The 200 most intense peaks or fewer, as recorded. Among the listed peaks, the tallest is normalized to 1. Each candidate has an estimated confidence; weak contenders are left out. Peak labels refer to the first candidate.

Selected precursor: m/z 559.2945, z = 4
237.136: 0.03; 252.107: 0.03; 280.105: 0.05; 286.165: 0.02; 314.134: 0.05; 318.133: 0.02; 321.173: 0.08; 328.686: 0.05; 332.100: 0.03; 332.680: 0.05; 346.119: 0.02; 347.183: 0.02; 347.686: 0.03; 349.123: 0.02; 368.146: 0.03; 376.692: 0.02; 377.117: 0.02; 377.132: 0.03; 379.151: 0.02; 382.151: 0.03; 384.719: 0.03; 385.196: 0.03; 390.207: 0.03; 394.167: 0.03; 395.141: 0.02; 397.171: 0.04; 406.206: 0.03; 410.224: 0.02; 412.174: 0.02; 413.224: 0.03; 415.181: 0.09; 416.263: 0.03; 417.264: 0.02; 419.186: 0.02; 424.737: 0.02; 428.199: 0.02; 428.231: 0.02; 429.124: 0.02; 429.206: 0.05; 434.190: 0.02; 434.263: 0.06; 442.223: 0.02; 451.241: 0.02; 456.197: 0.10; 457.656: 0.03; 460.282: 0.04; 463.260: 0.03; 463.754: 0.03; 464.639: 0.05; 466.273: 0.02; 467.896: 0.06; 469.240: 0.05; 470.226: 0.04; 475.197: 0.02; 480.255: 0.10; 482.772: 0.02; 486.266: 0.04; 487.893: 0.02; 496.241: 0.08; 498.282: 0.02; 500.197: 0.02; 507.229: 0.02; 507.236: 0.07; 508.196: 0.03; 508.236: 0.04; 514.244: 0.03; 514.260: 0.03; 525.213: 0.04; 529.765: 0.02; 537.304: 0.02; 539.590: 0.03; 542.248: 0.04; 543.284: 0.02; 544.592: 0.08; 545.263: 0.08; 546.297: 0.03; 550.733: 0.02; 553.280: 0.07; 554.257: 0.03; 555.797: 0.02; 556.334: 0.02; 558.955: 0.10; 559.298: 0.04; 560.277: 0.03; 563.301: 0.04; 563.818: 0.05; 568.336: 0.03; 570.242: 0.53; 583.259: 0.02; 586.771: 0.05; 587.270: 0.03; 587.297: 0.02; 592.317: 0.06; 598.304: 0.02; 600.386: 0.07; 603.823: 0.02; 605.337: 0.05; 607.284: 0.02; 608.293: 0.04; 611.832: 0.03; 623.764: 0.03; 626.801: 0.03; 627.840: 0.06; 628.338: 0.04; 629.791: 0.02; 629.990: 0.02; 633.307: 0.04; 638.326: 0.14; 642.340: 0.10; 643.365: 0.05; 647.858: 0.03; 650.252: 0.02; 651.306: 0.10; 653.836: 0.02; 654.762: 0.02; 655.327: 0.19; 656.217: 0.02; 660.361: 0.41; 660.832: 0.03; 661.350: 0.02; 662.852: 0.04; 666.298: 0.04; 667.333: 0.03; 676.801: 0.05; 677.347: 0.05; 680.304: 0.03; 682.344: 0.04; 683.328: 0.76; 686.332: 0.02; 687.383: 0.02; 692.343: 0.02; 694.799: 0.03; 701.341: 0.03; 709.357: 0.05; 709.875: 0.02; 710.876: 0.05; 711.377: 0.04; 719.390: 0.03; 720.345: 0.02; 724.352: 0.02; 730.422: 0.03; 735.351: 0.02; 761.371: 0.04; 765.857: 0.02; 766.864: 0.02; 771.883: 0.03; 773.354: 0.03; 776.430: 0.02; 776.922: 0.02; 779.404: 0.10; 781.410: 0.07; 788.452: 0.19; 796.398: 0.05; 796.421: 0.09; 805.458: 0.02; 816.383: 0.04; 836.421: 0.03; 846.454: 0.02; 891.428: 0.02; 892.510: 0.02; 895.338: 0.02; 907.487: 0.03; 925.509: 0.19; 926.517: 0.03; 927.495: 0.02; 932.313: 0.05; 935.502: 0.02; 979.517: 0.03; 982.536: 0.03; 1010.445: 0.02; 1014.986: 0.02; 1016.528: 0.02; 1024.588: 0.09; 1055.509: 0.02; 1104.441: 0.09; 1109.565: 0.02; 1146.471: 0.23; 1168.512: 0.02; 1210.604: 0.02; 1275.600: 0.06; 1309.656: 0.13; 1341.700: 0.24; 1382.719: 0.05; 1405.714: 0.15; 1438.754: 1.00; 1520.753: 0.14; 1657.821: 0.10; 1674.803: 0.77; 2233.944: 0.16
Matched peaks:
321.17,y3 +SSK
434.26,y4 +L
563.30,y5 +E
660.36,y6 +P
788.45,y7 +K
925.51,y8 +H
463.26,y8(2+)
1024.59,y9 +V
627.84,y11(2+) +ET
1341.70,y12 +S
1438.75,y13 +P
480.26,y13(3+)
776.43,y14(2+) +L
456.20,b3 +(cam)-FNH
570.24,b4 +N
683.33,b5 +L
796.42,b6 +L
1210.60,b10
1309.66,b11 +V
655.33,b11(2+)
836.42,b14(2+) +HKP
642.34,y6-H2O
907.49,y8-H2O
662.85,y12-NH3(2+)
710.88,y13-H2O(2+)
666.30,b5-NH3
779.40,b13-NH3(2+)
428.20,a3
542.25,a4
559.30,parent(4+)
237.14,int(VH)
252.11,int(NH)
314.13,int(PSE)
415.18,int(PSET)
651.31,int(PSETVH)
628.34,y11(2+) M+1
711.38,y13-H2O(2+) M+1
926.52,y8 M+1
Proposed peptide: (cam)-FNHNLLPSETVHKPELSSK
Reliability: 50%
Other contenders: FNH(cam)NLLPSETVHKPELSSK, probability 20%

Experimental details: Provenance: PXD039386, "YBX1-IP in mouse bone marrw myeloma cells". The sample was obtained from Mus musculus. Recorded for this sample: material: bone marrow myeloma cells; treatment: immunoprecipitation with anti-YBX1 antibody; extract: YBX1 immunoprecipitate, in-gel trypsin digest. Digestion of the proteins employed trypsin. Fragmentation by CID; spectra measured on Q Exactive HF.